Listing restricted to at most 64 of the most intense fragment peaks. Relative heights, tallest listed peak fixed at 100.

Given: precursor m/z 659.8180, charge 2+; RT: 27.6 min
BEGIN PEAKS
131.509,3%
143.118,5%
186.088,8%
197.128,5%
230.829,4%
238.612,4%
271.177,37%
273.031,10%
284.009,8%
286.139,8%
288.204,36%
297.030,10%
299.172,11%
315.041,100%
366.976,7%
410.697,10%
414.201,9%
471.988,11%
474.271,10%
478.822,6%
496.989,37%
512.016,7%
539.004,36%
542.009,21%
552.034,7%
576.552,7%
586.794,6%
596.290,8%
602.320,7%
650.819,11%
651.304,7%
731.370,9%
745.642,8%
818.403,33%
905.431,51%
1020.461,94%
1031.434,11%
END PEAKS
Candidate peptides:
* GAGLDSSEQADLR (0.99)
Modified residues: none | Calculated mass: 1317.6161 Da | Precursor error: +4.1 ppm | Explained intensity: 49% | Bonds covered: 7 of 12 | Taxon: Homo sapiens | Observed mass: 1317.621 Da
Peak identities:
b3: 186.088
y2-NH3: 271.177
int(GLD): 286.139
y2: 288.204
b4: 299.172
b5: 414.201
y4: 474.271
parent-NH3++: 651.304
y6: 731.370
y7: 818.403
y8: 905.431
y9: 1020.461
b11: 1031.434

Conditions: This one is from Homo sapiens. The spectra were recorded with HCD fragmentation.